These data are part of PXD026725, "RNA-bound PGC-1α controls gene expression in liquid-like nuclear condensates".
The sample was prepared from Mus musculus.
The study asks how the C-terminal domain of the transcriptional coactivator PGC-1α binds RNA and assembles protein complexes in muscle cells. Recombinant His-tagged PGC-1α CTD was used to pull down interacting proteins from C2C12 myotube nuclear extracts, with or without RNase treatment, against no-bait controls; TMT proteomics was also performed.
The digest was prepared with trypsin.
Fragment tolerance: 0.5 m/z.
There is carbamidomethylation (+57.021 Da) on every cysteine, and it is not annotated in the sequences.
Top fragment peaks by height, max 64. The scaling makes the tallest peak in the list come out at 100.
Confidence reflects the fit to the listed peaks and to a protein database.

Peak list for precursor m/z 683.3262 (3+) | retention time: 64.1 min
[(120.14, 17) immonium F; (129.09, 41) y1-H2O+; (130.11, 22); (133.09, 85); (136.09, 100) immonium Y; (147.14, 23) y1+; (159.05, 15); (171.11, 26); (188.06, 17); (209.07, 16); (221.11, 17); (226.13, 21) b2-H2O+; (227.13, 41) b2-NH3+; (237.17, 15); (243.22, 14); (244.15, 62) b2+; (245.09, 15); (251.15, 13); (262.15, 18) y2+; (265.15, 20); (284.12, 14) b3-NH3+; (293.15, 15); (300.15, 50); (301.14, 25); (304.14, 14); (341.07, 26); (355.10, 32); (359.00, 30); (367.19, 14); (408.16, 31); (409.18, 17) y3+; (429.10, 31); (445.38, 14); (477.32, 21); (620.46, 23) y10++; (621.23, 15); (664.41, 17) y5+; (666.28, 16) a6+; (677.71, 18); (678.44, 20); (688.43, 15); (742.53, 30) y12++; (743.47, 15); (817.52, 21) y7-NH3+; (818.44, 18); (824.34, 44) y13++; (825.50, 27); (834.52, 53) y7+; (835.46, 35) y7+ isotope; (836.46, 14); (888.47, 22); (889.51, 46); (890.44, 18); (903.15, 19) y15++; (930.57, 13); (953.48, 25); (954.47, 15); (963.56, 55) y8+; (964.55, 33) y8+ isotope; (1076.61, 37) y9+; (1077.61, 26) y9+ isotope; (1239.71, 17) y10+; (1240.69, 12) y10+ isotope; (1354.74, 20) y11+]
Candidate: DQGTYEDYLEGLRVFDK
Probability: 0.99
Mods: none | Chemical formula: C91H134N22O32 | Monoisotopic mass: 2046.9535 Da | Mass error: +1.6 ppm | Cleavages seen: 12 of 16 | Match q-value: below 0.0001 | Protein: Myosin light chain 6B (Myl6b, Q8CI43) | Protein positions: 138-154 | Organism: Mus musculus | Observed mass: 2046.957 Da